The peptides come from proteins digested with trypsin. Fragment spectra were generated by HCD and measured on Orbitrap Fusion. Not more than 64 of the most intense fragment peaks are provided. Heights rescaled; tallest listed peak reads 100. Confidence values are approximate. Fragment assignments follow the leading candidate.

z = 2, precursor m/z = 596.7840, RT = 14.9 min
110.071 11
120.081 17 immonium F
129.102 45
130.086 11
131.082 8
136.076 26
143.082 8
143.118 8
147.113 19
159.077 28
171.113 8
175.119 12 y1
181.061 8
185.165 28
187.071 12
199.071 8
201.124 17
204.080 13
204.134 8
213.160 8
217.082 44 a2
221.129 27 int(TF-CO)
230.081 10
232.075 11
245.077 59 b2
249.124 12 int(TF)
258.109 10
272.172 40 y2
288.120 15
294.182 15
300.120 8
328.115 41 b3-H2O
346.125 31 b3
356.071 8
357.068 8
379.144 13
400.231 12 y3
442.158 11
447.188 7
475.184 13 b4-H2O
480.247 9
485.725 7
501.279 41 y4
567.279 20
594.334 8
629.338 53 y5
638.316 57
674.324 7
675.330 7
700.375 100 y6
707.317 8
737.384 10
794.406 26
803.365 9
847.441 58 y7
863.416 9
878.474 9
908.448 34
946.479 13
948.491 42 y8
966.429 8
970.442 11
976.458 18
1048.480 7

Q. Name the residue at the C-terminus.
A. Arginine (R).

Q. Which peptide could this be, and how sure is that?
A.
1. DETFAQTQPR [0.99]

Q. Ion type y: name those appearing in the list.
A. y1, y2, y3, y4, y5, y6, y7 and y8.

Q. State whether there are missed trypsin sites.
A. None present.

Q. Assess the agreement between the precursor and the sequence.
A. Compared with the calculated m/z (596.7833), the error amounts to +1.2 ppm.

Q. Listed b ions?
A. b2 and b3.